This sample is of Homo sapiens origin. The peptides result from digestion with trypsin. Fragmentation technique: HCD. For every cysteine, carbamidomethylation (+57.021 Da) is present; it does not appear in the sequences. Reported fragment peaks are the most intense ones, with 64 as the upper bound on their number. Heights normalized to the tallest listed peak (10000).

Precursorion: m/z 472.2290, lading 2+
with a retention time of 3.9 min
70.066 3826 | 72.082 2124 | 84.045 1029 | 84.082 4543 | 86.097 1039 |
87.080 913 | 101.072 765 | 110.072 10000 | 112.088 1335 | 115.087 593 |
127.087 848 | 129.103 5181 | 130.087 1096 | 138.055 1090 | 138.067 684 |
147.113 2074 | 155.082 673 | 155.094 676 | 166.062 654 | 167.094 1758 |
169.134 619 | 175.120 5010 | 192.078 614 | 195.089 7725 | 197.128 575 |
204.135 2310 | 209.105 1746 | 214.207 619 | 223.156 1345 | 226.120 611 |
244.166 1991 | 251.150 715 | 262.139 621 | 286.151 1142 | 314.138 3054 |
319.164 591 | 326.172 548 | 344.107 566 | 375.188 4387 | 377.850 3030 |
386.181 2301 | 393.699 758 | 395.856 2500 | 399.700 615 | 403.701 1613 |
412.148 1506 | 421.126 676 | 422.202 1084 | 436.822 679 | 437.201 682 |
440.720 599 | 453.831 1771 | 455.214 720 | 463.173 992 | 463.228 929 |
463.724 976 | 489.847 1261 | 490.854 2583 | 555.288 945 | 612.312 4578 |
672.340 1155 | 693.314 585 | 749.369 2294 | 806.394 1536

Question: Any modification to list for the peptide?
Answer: Negative.

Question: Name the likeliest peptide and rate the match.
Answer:
#1 HGHGGPPER (very high, 99%)

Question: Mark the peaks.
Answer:
70.066,immonium P
84.045,immonium E-H2O
110.072,immonium H
112.088,immonium R-NH3
127.087,int. GP-CO
155.082,int. GP
167.094,a2
175.120,y1
195.089,b2
286.151,y2-H2O
314.138,b3-H2O
375.188,y7 2+
403.701,y8 2+
463.228,prec-H2O 2+
463.724,prec-NH3 2+
555.288,y5
612.312,y6
749.369,y7
806.394,y8

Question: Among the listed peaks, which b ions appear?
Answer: b2.

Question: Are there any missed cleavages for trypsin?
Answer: No missed sites.

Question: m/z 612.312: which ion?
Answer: That peak, m/z 612.312, is y6: the last 6 residues (GGPPER), charge 1+.

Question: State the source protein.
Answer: Scaffold attachment factor B2 (SAFB2, Q14151), residues 805 to 813.